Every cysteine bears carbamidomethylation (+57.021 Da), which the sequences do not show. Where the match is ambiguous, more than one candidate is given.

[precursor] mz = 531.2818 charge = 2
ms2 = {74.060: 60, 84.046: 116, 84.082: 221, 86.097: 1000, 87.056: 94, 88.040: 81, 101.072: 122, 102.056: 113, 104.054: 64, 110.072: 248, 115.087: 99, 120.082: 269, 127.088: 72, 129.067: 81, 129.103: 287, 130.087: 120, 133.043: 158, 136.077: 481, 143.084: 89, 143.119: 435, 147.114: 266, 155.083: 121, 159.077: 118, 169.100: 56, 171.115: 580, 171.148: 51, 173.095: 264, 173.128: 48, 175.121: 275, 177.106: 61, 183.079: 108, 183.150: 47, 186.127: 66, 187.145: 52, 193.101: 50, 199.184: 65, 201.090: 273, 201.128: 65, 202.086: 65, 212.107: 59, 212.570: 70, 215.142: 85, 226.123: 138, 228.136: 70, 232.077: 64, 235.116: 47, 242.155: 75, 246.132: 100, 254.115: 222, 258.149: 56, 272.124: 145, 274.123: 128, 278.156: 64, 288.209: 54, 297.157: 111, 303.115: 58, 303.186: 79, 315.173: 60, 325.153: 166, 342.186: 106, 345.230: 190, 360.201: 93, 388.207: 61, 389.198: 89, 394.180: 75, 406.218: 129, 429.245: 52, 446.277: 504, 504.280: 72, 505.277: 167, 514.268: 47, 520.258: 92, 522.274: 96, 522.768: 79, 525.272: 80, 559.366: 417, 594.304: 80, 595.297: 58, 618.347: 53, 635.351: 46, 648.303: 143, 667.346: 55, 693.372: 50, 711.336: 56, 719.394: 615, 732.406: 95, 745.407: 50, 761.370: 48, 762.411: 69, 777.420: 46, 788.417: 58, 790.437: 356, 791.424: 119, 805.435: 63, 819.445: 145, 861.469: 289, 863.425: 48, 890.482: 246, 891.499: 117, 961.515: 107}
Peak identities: {"175.121": "y_1 +R", "288.209": "y_2 +L", "345.230": "y_3 +G", "446.277": "y_4 +T", "559.366": "y_5 +I", "719.394": "y_6 +C", "360.201": "y_6²⁺", "790.437": "y_7 +A", "861.469": "y_8 +A", "201.090": "b_2 +EA", "272.124": "b_3 +A", "429.245": "y_4-NH3", "183.079": "b_2-H2O", "254.115": "b_3-H2O", "325.153": "b_4-H2O", "102.056": "a_1", "173.095": "a_2", "522.274": "precursor-H2O²⁺", "522.768": "precursor-NH3²⁺", "303.115": "internal AAC", "74.060": "Imm-T", "84.046": "Imm-E-H2O", "86.097": "Imm-L/I", "133.043": "Imm-C(cam)"}
Leading candidate: EAAACITGLR
Estimated probability: 99%
Alternative assignments: n/a
Molecular formula: C43H76N14O15S
Explained intensity: 41%
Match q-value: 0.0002
Protein: ATP-dependent RNA helicase A (DHX9, Q08211)
Species: Homo sapiens
Termini: one end was not made by the enzyme

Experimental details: Organism: Homo sapiens. Sample details: strain: HK-2; material: cells. Proteins were cut into peptides with trypsin. Acquired on Q Exactive with HCD.